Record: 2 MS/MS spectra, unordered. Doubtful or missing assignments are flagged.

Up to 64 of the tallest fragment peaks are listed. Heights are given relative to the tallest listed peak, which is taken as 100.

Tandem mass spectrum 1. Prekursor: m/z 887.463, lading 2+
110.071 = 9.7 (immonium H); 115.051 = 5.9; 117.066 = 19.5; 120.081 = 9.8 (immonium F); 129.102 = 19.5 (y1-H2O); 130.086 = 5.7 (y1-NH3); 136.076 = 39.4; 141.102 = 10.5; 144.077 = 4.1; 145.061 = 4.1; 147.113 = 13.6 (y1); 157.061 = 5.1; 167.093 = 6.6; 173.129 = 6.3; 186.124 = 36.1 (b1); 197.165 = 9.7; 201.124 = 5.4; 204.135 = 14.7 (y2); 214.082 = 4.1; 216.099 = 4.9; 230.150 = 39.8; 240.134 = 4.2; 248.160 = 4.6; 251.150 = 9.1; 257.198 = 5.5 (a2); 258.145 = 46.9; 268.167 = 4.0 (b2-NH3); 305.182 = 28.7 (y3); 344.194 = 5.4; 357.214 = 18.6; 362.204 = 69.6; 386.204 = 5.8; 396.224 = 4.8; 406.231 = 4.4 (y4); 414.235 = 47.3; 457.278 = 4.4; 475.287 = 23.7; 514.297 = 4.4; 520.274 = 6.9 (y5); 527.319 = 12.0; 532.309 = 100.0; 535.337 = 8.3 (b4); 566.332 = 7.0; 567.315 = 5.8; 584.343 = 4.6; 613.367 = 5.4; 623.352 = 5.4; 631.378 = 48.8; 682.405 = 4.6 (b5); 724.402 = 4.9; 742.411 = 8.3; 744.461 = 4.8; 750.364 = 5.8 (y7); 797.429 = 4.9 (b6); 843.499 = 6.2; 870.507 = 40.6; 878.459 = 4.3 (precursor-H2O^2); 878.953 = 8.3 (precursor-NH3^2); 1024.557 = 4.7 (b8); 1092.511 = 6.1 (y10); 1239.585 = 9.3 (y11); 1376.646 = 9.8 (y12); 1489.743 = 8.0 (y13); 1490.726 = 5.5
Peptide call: [Carbamidomethyl]-KVLHFDQVTENTTGK
Estimated confidence: 0.60
Runners-up: K[Carbamidomethyl]VLHFDQVTENTTGK, 0.20
The fragments leave the site open.
Protein: Serpin B3 (SERPINB3, P29508)

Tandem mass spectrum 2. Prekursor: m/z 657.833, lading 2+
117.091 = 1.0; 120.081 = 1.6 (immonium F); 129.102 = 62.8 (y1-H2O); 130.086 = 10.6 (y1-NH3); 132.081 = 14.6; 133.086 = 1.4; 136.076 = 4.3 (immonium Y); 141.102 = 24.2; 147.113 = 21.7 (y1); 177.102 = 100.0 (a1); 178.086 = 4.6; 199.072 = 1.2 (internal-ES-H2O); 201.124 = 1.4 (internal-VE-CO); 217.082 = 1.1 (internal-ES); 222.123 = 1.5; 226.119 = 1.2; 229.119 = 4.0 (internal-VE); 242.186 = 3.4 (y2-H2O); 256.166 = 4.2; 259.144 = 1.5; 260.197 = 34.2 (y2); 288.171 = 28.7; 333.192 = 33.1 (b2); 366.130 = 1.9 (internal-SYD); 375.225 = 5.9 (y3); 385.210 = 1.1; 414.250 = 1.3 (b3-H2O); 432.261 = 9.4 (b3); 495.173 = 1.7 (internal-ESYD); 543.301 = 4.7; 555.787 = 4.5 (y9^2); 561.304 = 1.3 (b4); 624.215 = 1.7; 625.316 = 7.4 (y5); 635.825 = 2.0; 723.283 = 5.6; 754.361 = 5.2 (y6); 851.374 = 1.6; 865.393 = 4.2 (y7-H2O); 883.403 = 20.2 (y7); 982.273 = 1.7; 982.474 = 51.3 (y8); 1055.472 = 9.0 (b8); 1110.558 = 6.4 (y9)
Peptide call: [Carbamidomethyl]-FKVEESYDLK
Estimated confidence: 0.85
Protein: Serpin B3 (SERPINB3, P29508)
Order taken from the database: S6-Y7

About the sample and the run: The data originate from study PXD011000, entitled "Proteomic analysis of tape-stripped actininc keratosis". The sample was obtained from Homo sapiens. Peptides were produced with trypsin as the protease. Precursors were fragmented using HCD; instrument: Q Exactive.